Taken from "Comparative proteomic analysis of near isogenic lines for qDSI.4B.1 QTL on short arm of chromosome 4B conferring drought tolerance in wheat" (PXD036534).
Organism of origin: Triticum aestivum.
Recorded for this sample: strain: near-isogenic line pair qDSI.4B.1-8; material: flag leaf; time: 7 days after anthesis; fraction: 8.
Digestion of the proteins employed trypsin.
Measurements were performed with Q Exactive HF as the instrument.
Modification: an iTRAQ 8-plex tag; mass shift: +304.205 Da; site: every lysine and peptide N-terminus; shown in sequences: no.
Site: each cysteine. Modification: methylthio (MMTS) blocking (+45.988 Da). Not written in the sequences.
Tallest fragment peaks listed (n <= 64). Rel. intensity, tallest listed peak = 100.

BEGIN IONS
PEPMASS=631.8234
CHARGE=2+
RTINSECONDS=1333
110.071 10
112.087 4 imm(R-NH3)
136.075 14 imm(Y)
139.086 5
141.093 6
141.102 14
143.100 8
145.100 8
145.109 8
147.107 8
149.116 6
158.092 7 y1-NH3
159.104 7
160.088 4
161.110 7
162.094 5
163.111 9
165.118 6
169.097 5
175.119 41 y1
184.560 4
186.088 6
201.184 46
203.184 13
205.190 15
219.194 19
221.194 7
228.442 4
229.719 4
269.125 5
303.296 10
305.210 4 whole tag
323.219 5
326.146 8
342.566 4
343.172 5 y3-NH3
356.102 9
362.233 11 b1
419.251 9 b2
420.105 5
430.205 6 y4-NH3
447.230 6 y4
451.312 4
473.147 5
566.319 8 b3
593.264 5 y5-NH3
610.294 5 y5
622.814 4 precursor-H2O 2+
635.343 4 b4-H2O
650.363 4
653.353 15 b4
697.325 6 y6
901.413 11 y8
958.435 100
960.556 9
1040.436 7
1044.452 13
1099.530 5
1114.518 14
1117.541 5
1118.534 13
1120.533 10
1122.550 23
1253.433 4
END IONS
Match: GGFSYSGQR [confident]
Modified residues: only the fixed ones
Precursor error: -2.8 ppm
Intensity explained: 25%
Cleavages seen: 6 of 8
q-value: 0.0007
Neutral mass: 1261.632 Da